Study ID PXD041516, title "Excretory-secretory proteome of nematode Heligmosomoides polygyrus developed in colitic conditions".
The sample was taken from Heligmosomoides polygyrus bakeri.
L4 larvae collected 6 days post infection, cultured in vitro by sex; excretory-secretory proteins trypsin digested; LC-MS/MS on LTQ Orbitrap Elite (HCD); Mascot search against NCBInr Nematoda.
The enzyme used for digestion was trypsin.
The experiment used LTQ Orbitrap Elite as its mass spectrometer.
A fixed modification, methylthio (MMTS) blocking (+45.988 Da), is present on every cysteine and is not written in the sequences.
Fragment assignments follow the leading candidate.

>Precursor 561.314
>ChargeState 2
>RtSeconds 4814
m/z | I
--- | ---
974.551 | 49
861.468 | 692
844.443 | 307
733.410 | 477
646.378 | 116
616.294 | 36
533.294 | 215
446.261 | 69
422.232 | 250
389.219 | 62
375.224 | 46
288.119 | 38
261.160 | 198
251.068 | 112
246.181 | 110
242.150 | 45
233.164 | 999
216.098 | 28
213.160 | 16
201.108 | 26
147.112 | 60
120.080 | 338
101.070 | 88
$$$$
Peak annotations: {"y1": 147.112, "y2": 246.181, "y3": 375.224, "y4": 446.261, "y5": 533.294, "y6": 646.378, "y7": 733.410, "y8": 861.468, "y9": 974.551, "b2": 261.160, "b3": 389.219, "y8-17": 844.443, "y8-18^2": 422.232, "a2": 233.164, "internal-QS": 216.098, "internal-IQ": 242.150, "internal-SAE": 288.119, "imm Q": 101.070, "imm F": 120.080}
Best match: FIQSLSAEVK, high, 99%
Formula: C51H84N12O16 | Calculated mass: 1120.6128 Da | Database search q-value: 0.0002 | Protein's organism: Heligmosomoides polygyrus | Observed mass: 1120.613 Da | Specificity: one end was not made by the enzyme